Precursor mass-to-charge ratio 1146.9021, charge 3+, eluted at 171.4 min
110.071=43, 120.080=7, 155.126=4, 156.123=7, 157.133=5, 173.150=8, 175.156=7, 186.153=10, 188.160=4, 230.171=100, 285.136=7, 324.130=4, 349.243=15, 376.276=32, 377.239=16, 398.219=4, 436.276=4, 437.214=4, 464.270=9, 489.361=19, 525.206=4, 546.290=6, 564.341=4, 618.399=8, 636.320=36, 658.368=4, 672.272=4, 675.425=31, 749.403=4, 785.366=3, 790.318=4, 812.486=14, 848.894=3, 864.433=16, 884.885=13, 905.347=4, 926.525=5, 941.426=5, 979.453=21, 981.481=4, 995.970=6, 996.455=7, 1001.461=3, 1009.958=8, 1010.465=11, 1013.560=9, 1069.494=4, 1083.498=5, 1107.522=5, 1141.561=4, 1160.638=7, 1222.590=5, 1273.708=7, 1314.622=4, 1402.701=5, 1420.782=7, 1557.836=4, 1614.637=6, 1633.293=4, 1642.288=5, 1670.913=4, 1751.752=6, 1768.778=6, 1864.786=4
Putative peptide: (tmt)-FSGDLDDQTC(cam)REDLHFLFSNHGEIK(tmt) - 0.99
Modifications: a TMT 6/10/11-plex tag on the N-terminus, carbamidomethylation on C10 and a TMT 6/10/11-plex tag on K25
Formula: C145[13C]8H230N38[15N]2O48S
Theoretical neutral mass: 3437.6716 Da
Error: +3.7 ppm
Matched intensity: 78%
Cleavages seen: 19 of 24
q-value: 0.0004
Protein: Lupus La protein homolog (Ssb, P32067)
Neutral mass: 3437.684 Da
Residues whose order the peaks leave open: G3-D4, T9-D13
Fragment annotation:
| m/z | ion |
|---|---|
| 110.071 | H immonium |
| 120.080 | F immonium |
| 230.171 | whole tag |
| 285.136 | HF internal |
| 324.130 | HGE internal |
| 349.243 | a(1) |
| 376.276 | y(1) |
| 377.239 | b(1) |
| 398.219 | LHF internal |
| 436.276 | a(2) |
| 437.214 | HGEI internal |
| 464.270 | b(2) |
| 489.361 | y(2) |
| 618.399 | y(3) |
| 636.320 | b(4) |
| 675.425 | y(4) |
| 749.403 | b(5) |
| 812.486 | y(5) |
| 864.433 | b(6) |
| 884.885 | b(13) 2+ |
| 926.525 | y(6) |
| 941.426 | b(14) 2+ |
| 979.453 | b(7) |
| 1009.958 | b(15) 2+ |
| 1010.465 | b(15) 2+ 13C |
| 1013.560 | y(7) |
| 1083.498 | b(16) 2+ |
| 1107.522 | b(8) |
| 1160.638 | y(8) |
| 1273.708 | y(9) |
| 1420.782 | y(10) |
| 1557.836 | y(11) |
| 1670.913 | y(12) |
| 1751.752 | b(13)-NH3 |
| 1768.778 | b(13) |

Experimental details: The specimen is from Mus musculus. 4xS1m aptamer RNA affinity pulldown from cryomilled lysates, RNase A elution, reduction/alkylation, trypsin digestion, C18 desalting, TMT 6plex labelling; nano-UPLC C18 180 min gradient, Orbitrap Elite data-dependent top-15 HCD. Conditions of this sample: strain: C3H/10T1/2; material: cell lysate; extract: 4xS1m aptamer RNA pulldown, RNase A eluate. enzyme=trypsin. Fragmentation: HCD; instrument: LTQ Orbitrap Elite.